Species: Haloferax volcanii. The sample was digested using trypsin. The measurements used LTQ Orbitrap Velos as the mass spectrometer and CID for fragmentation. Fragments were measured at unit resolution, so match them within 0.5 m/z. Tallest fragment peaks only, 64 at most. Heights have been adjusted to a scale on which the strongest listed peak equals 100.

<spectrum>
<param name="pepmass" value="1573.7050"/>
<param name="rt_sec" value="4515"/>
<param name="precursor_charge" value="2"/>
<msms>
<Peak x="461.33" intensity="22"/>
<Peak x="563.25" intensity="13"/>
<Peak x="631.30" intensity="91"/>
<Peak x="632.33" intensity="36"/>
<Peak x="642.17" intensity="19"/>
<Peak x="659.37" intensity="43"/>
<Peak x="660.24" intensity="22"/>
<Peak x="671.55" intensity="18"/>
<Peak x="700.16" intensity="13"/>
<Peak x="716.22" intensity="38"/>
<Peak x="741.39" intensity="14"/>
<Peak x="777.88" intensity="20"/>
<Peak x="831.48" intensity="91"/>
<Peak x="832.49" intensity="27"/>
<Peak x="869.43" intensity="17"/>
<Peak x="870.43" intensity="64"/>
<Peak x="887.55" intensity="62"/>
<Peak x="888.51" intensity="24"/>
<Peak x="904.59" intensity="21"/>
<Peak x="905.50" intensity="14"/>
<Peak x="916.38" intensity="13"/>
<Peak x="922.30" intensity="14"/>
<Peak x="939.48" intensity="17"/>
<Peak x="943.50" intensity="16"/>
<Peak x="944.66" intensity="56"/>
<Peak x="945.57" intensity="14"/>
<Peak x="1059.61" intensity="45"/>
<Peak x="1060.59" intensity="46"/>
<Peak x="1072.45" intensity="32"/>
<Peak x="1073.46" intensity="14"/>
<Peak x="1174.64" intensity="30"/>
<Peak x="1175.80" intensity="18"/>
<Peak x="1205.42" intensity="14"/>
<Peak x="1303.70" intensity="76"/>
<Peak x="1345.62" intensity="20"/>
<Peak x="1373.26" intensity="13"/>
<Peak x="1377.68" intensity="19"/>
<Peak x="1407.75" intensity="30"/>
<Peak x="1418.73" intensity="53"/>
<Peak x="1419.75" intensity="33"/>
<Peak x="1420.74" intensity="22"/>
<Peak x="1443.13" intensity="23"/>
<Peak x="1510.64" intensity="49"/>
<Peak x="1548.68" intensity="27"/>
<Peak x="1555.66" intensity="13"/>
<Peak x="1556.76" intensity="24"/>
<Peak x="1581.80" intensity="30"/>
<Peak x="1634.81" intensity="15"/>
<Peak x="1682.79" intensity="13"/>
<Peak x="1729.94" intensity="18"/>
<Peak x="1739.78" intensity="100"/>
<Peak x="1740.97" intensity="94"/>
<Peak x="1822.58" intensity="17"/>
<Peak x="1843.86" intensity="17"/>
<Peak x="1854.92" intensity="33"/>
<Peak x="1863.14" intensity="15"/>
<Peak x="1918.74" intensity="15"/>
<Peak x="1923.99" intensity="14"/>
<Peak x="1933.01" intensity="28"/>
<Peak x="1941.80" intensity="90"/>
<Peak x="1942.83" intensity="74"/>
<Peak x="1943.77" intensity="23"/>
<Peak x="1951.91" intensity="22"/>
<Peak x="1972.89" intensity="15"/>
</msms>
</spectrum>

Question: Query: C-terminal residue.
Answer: Arginine, i.e. R.

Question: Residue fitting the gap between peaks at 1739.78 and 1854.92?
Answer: Observed 115.14, residue mass 115.03, matched to aspartate (D).

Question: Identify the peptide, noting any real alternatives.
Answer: GNVNYQEVSVDSDGTYDEDDITVGLTQGR (confidence 99%)

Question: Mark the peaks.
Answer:
1739.78 y(16)
1740.97 y(16) 13C
631.30 y(6)
831.48 y(8)
1941.80 y(18)
1303.70 y(12)
1942.83 y(18) 13C
870.43 y(16)++
944.66 y(9)
1418.73 y(13)
1059.61 y(10)
659.37 b(6)-NH3
632.33 y(6) 13C
1419.75 y(13) 13C
1854.92 y(17)
1072.45 b(10)-H2O
1407.75 b(13)
1581.80 y(14)
1174.64 y(11)
1548.68 b(15)-NH3
832.49 y(8) 13C
660.24 b(6)-NH3 13C
461.33 y(4)
904.59 b(8)
1175.80 y(11) 13C
1843.86 b(17)
1972.89 b(18)
945.57 y(9) 13C
905.50 b(8) 13C
1923.99 y(18)-H2O
1682.79 y(15)